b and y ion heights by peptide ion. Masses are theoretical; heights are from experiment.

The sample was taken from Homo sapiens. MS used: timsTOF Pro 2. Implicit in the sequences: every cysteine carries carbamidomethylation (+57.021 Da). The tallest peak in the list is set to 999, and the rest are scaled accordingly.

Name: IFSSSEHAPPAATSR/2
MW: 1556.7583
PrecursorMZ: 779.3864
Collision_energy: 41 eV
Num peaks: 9
602.33 591 y6
699.38 999 y7
770.42 397 y8
788.36 182 b7
859.39 662 b8
907.47 287 y9
1036.52 309 y10
1053.50 530 b10
1123.55 315 y11

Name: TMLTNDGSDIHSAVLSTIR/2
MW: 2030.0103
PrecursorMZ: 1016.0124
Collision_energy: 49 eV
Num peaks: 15
288.20 675 y2
447.23 525 b4
589.37 999 y5
676.30 532 b6
688.44 331 y6
759.47 584 y7
846.50 370 y8
983.56 960 y9
1048.46 376 b10
1096.65 545 y10
1211.67 435 y11
1272.55 234 b12
1355.73 584 y13
1442.66 409 b14
1555.74 65 b15

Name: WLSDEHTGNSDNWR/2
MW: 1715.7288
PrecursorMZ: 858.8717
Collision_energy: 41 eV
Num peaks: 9
300.17 723 b2
475.24 791 y3
677.30 827 y5
768.33 343 b6
848.36 527 y7
869.38 607 b7
949.41 999 y8
1086.47 533 y9
1417.57 460 y12

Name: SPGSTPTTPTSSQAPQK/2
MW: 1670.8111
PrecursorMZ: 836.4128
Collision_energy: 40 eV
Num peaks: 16
329.15 430 b4
372.22 999 y3
430.19 880 b5
443.26 781 y4
628.29 410 b7
729.34 509 b8
745.38 311 y7
927.44 806 b10
943.48 366 y9
1014.47 287 b11
1044.53 331 y10
1145.58 247 y11
1229.56 475 b13
1242.63 603 y12
1300.60 282 b14
1343.68 242 y13

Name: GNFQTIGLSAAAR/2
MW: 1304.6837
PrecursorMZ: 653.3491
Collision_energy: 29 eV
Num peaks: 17
246.16 74 y2
317.19 276 y3
319.14 307 b3
388.23 253 y4
447.20 188 b4
475.26 438 y5
548.25 262 b5
588.35 486 y6
645.37 965 y7
661.33 185 b6
718.35 100 b7
758.45 455 y8
831.44 177 b8
859.50 999 y9
918.47 131 b9
987.56 118 y10
989.51 87 b10

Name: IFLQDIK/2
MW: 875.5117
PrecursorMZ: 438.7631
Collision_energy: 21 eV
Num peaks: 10
260.20 148 y2
261.16 217 b2
374.24 238 b3
375.22 227 y3
502.30 100 b4
503.28 173 y4
616.37 999 y5
617.33 209 b5
730.41 189 b6
763.43 391 y6